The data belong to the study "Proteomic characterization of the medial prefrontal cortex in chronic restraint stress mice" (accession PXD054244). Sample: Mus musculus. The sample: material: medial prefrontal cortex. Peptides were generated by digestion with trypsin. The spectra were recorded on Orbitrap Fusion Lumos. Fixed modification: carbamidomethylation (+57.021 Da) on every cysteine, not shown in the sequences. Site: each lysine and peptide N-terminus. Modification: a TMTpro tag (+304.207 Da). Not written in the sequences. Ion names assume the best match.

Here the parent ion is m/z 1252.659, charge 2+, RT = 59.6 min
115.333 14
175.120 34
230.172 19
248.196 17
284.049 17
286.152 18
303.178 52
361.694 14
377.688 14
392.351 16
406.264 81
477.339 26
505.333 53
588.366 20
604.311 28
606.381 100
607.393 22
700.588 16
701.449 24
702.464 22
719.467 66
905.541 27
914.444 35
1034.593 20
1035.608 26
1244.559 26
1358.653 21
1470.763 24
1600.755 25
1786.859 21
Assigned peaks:
* 175.12 = y1
* 303.18 = y2
* 604.31 = y5
* 914.44 = y7
* 1244.56 = y10
* 406.26 = b1
* 505.33 = b2
* 606.38 = b3
* 719.47 = b4
* 905.54 = b5
* 1034.59 = b6
* 286.15 = y2-NH3
* 588.37 = b3-H2O
* 701.45 = b4-H2O
* 477.34 = a2
Potential peptides:
#1 TVTIWEIINSEYFTAEQR	99%
Chemical formula: C108[13C]7H175N25[15N]2O35; Monoisotopic mass: 2503.2919 Da; Matched intensity: 68%; Backbone bonds with an ion: 11 of 17; Precursor neutral mass: 2503.303 Da